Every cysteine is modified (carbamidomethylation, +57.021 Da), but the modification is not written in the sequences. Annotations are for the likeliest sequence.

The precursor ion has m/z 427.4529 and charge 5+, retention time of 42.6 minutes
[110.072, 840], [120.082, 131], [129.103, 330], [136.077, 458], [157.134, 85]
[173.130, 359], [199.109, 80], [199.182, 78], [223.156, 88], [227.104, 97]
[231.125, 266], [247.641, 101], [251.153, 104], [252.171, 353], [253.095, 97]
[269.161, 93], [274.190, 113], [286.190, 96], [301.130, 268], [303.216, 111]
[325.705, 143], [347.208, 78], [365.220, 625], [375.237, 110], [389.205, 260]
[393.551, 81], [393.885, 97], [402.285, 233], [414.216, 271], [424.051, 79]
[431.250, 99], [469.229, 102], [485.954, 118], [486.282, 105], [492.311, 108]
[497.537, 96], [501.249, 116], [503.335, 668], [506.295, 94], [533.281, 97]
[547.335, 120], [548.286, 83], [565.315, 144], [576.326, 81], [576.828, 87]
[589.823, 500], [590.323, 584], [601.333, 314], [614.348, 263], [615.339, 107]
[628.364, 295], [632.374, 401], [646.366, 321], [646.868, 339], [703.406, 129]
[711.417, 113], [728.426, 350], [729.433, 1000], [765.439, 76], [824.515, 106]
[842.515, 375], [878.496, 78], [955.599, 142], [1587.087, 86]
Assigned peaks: 729.433 is y6, 110.072 is H immonium, 503.335 is y4, 365.220 is y6 2+, 590.323 is b10 2+ M+1, 589.823 is b10 2+, 136.077 is Y immonium, 632.374 is y5, 842.515 is y7, 252.171 is y4 2+, 728.426 is y12 2+, 646.868 is b11 2+ M+1, 129.103 is y1-H2O, 646.366 is b11 2+, 628.364 is y10 2+, 414.216 is int IYH, 301.130 is int YH, 402.285 is y3, 565.315 is b5, 955.599 is y8, 547.335 is y14 3+, 485.954 is y12 3+, 501.249 is int SIYH, 711.417 is y6-H2O, 303.216 is y2, 824.515 is y7-H2O, 251.153 is int HI, 247.641 is b4 2+, 431.250 is b11 3+, 227.104 is int PE, 253.095 is int HD, 393.885 is b10 3+ M+1, 286.190 is y2-NH3, 223.156 is int HI-CO, 548.286 is b5-NH3, 393.551 is b10 3+, 199.109 is int PE-CO, 424.051 is parent-NH3 5+, 765.439 is b7
Suggested sequence: IKHDALSIYHILPETVRK
Confidence: very strong, 99%
Molecular formula: C98H161N27O26 | Monoisotopic mass: 2132.2106 Da | Precursor error: +8.2 ppm | Backbone bonds with an ion: 12 of 17 | From protein: Putative methyltransferase NSUN7 (NSUN7, Q8NE18) | Species: Homo sapiens | Residues whose order the peaks leave open: I1-D4, Y9-H10, R17-K18

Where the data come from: The biological source of the sample is Homo sapiens. Protein cleavage by trypsin. For these spectra the fragmentation method was HCD.